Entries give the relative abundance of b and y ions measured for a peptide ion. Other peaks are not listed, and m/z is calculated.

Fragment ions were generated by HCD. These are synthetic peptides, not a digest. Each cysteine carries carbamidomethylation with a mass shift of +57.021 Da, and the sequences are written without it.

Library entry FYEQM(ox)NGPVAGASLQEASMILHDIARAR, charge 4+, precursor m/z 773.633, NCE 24
1) 175.119|20 <y1>
2) 311.139|107 <b2>
3) 440.182|74 <b3>
4) 532.820|39 <y9^2>
5) 537.619|81 <y14^3>
6) 568.240|102 <b4>
7) 575.314|60 <y15^3>
8) 586.378|17 <y5>
9) 598.340|26 <y10^2>
10) 604.325|152 <y16^3>
11) 628.004|98 <y17^3>
12) 641.856|99 <y11^2>
13) 647.011|200 <y18^3>
14) 670.690|329 <y19^3>
15) 677.375|293 <y12^2>
16) 715.276|63 <b5>
17) 736.064|252 <y21^3>
18) 741.896|472 <y13^2>
19) 755.071|120 <y22^3>
20) 793.085|39 <y23^3>
21) 805.925|894 <y14^2>
22) 842.097|58 <y24^3>
23) 862.467|278 <y15^2>
24) 886.340|259 <b7>
25) 905.983|602 <y16^2>
26) 941.502|187 <y17^2>
27) 970.013|999 <y18^2>
28) 1005.531|624 <y19^2>
29) 1055.065|93 <y20^2>
30) 1082.461|140 <b9>
31) 1103.592|78 <y21^2>
32) 1153.498|43 <b10>
33) 1210.520|28 <b11>
34) 1281.557|34 <b12>

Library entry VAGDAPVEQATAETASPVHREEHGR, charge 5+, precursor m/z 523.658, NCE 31
1) 171.113|231 <b2>
2) 175.119|56 <y1>
3) 228.134|72 <b3>
4) 232.140|16 <y2>
5) 343.161|92 <b4>
6) 369.199|88 <y3>
7) 372.860|129 <y9^3>
8) 392.196|41 <y6^2>
9) 401.871|107 <y10^3>
10) 414.198|549 <b5>
11) 425.550|32 <y11^3>
12) 459.232|116 <y12^3>
13) 460.726|106 <y7^2>
14) 498.242|43 <y4>
15) 502.247|79 <y13^3>
16) 510.260|53 <y8^2>
17) 511.251|350 <b6>
18) 525.926|113 <y14^3>
19) 558.786|750 <y9^2>
20) 559.608|91 <y15^3>
21) 583.287|61 <y16^3>
22) 602.302|690 <y10^2>
23) 610.320|248 <b7>
24) 625.973|14 <y17^3>
25) 627.284|32 <y5>
26) 637.821|632 <y11^2>
27) 663.333|71 <b20^3>
28) 688.345|999 <y12^2>
29) 734.361|88 <y20^3>
30) 739.362|74 <b8>
31) 752.866|709 <y13^2>
32) 788.385|463 <y14^2>
33) 838.909|258 <y15^2>
34) 867.421|41 <b9>
35) 874.427|134 <y16^2>
36) 938.456|42 <y17^2>
37) 938.458|42 <b10>
38) 1002.978|42 <y18^2>

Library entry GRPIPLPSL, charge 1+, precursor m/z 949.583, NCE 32
1) 214.130|226 <b2>
2) 311.183|27 <b3>
3) 316.187|999 <y3>
4) 424.267|214 <b4>
5) 429.271|37 <y4>
6) 521.319|21 <b5>
7) 526.324|532 <y5>
8) 634.404|165 <b6>
9) 639.408|23 <y6>
10) 736.460|172 <y7>
11) 818.488|67 <b8>
12) 892.561|27 <y8>

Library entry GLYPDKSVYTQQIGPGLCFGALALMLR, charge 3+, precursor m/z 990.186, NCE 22
1) 175.119|75 <y1>
2) 288.203|76 <y2>
3) 334.176|104 <b3>
4) 419.243|129 <y3>
5) 532.328|103 <y4>
6) 603.365|127 <y5>
7) 626.814|56 <b11^2>
8) 690.843|540 <b12^2>
9) 709.886|842 <y13^2>
10) 716.449|57 <y6>
11) 738.397|999 <y14^2>
12) 747.385|255 <b13^2>
13) 761.383|34 <b7>
14) 775.896|190 <b14^2>
15) 787.486|49 <y7>
16) 794.939|260 <y15^2>
17) 844.507|144 <y8>
18) 852.933|86 <b16^2>
19) 858.968|90 <y16^2>
20) 860.451|87 <b8>
21) 909.475|170 <b17^2>
22) 973.521|74 <y18^2>
23) 989.491|86 <b18^2>
24) 1023.515|125 <b9>
25) 1055.053|36 <y19^2>
26) 1063.025|37 <b19^2>
27) 1124.562|39 <b10>
28) 1151.606|356 <y10>
29) 1183.596|77 <b22^2>
30) 1252.621|101 <b11>
31) 1264.690|54 <y11>
32) 1318.190|84 <y24^2>
33) 1321.712|46 <y12>
34) 1380.679|148 <b12>
35) 1418.765|384 <y13>
36) 1475.786|545 <y14>
37) 1493.763|275 <b13>
38) 1550.785|166 <b14>
39) 1588.870|94 <y15>

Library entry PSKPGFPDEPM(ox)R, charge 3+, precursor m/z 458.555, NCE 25
1) 157.097|26 <b3^2>
2) 175.119|33 <y1>
3) 185.092|51 <b2>
4) 205.624|3 <b4^2>
5) 210.107|67 <y3^2>
6) 307.668|284 <b6^2>
7) 313.187|123 <b3>
8) 322.154|9 <y2>
9) 356.195|66 <b7^2>
10) 380.668|999 <y6^2>
11) 410.240|6 <b4>
12) 413.708|197 <b8^2>
13) 419.207|308 <y3>
14) 454.203|42 <y7^2>
15) 467.261|19 <b5>
16) 478.230|127 <b9^2>
17) 526.756|6 <b10^2>
18) 531.240|186 <y9^2>
19) 548.250|217 <y4>
20) 595.287|93 <y10^2>
21) 600.274|22 <b11^2>
22) 614.330|309 <b6>
23) 638.803|404 <y11^2>
24) 663.277|256 <y5>
25) 760.329|342 <y6>
26) 826.409|13 <b8>
27) 907.398|3 <y7>
28) 955.452|17 <b9>
29) 964.419|7 <y8>
30) 1061.472|48 <y9>

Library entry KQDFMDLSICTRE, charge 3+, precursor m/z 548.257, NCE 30
1) 148.060|65 <y1>
2) 257.161|9 <b2>
3) 283.124|69 <y4^2>
4) 304.162|22 <y2>
5) 339.666|129 <y5^2>
6) 372.188|19 <b3>
7) 383.182|63 <y6^2>
8) 405.209|140 <y3>
9) 439.707|26 <b7^2>
10) 483.223|54 <b8^2>
11) 519.256|99 <b4>
12) 565.240|999 <y4>
13) 650.297|81 <b5>
14) 678.324|380 <y5>
15) 765.324|847 <b6>
16) 878.408|183 <b7>
17) 965.440|142 <b8>
18) 993.467|31 <y8>
19) 1078.524|15 <b9>

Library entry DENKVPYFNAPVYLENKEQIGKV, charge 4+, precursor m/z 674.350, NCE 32
1) 118.086|29 <y1>
2) 245.077|275 <b2>
3) 246.181|151 <y2>
4) 293.645|7 <b5^2>
5) 303.203|380 <y3>
6) 337.198|11 <y6^2>
7) 342.172|133 <b6^2>
8) 359.120|112 <b3>
9) 401.245|9 <y7^2>
10) 416.287|117 <y4>
11) 423.703|30 <b7^2>
12) 458.267|45 <y8^2>
13) 487.215|242 <b4>
14) 497.237|70 <b8^2>
15) 506.284|308 <y13^3>
16) 522.788|39 <y9^2>
17) 529.963|29 <y14^3>
18) 544.345|66 <y5>
19) 554.259|72 <b9^2>
20) 579.330|118 <y10^2>
21) 586.283|747 <b5>
22) 589.777|122 <b10^2>
23) 660.862|463 <y11^2>
24) 671.354|12 <y17^3>
25) 673.388|93 <y6>
26) 683.336|145 <b6>
27) 703.705|36 <y18^3>
28) 710.396|218 <y12^2>
29) 758.922|999 <y13^2>
30) 794.441|183 <y14^2>
31) 801.483|43 <y7>
32) 846.399|379 <b7>
33) 851.462|121 <y15^2>
34) 915.526|98 <y8>
35) 924.996|60 <y16^2>
36) 993.468|123 <b8>
37) 1006.528|26 <y17^2>
38) 1044.568|136 <y9>
39) 1055.054|47 <y18^2>
40) 1107.510|33 <b9>
41) 1157.652|98 <y10>
42) 1178.548|34 <b10>
43) 1320.716|71 <y11>
44) 1516.837|14 <y13>

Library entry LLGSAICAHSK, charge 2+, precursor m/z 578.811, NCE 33
1) 147.113|82 <y1>
2) 227.175|223 <b2>
3) 234.145|52 <y2>
4) 284.197|46 <b3>
5) 371.204|122 <y3>
6) 393.700|19 <y7^2>
7) 437.216|48 <y8^2>
8) 442.241|71 <y4>
9) 465.727|133 <y9^2>
10) 522.269|91 <y10^2>
11) 602.271|216 <y5>
12) 715.356|196 <y6>
13) 786.393|135 <y7>
14) 873.425|103 <y8>
15) 930.446|999 <y9>
16) 1043.530|105 <y10>

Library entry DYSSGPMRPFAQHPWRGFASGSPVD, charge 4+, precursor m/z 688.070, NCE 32
1) 134.045|793 <y1>
2) 233.113|60 <y2>
3) 279.098|417 <b2>
4) 330.166|402 <y3>
5) 366.130|150 <b3>
6) 715.015|350 <y19^3>
7) 730.343|56 <b19^3>
8) 737.830|151 <b13^2>
9) 747.365|112 <y20^3>
10) 759.353|80 <b20^3>
11) 778.360|383 <b21^3>
12) 779.357|84 <y8>
13) 795.383|113 <y22^3>
14) 807.371|999 <b22^3>
15) 824.394|57 <y23^3>
16) 928.447|123 <y17^2>
17) 1072.018|400 <y19^2>
18) 1167.037|145 <b21^2>
19) 1210.553|184 <b22^2>
20) 1275.612|55 <y12>
21) 1337.594|64 <b12>

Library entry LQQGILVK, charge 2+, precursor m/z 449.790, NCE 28
1) 147.113|168 <y1>
2) 242.150|578 <b2>
3) 246.181|118 <y2>
4) 329.218|9 <y6^2>
5) 359.265|185 <y3>
6) 370.208|46 <b3>
7) 393.248|140 <y7^2>
8) 427.230|21 <b4>
9) 472.349|22 <y4>
10) 529.371|310 <y5>
11) 540.314|29 <b5>
12) 653.398|19 <b6>
13) 657.429|999 <y6>
14) 752.466|13 <b7>
15) 785.488|156 <y7>

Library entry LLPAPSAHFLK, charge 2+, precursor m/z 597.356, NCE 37
1) 147.113|90 <y1>
2) 227.175|112 <b2>
3) 260.197|50 <y2>
4) 324.228|17 <b3>
5) 351.700|12 <y6^2>
6) 395.265|4 <b4>
7) 400.227|741 <y7^2>
8) 407.265|78 <y3>
9) 435.745|74 <y8^2>
10) 484.272|59 <y9^2>
11) 540.814|5 <y10^2>
12) 544.324|143 <y4>
13) 615.361|103 <y5>
14) 702.393|213 <y6>
15) 799.446|999 <y7>
16) 870.483|191 <y8>
17) 967.536|288 <y9>